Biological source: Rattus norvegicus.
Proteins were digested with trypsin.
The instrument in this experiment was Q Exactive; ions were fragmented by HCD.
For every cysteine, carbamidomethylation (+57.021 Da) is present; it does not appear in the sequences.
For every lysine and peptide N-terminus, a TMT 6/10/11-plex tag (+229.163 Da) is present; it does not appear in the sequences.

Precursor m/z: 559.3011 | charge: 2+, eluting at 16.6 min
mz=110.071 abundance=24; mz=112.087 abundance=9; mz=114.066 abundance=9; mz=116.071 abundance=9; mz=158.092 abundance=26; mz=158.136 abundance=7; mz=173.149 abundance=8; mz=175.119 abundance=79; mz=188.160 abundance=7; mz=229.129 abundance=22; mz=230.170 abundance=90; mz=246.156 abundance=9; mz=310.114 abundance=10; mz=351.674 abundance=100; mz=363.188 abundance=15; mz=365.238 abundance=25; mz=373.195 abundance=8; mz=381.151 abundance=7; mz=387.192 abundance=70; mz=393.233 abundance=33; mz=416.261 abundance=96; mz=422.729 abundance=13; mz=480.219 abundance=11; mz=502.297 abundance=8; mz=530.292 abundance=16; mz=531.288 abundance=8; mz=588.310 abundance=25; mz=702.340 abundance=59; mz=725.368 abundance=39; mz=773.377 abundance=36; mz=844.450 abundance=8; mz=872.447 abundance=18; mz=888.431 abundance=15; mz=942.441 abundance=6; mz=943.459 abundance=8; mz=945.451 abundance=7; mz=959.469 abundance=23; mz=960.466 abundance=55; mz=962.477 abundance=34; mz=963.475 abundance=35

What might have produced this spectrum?
YHGDAVAR (99%)

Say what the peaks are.
175.119 (y1 +R), 246.156 (y2 +A), 416.261 (y4 +AV), 531.288 (y5 +D), 588.310 (y6 +G), 725.368 (y7 +H), 363.188 (y7 2+), 393.233 (b1 +Y), 530.292 (b2 +H), 702.340 (b4 +GD), 351.674 (b4 2+), 773.377 (b5 +A), 387.192 (b5 2+), 872.447 (b6 +V), 158.092 (y1-NH3), 229.129 (y2-NH3), 365.238 (a1), 502.297 (a2), 844.450 (a6), 310.114 (int(HGD)), 381.151 (int(HGDA)), 110.071 (immonium H), 112.087 (immonium R-NH3), 230.170 (intact tag)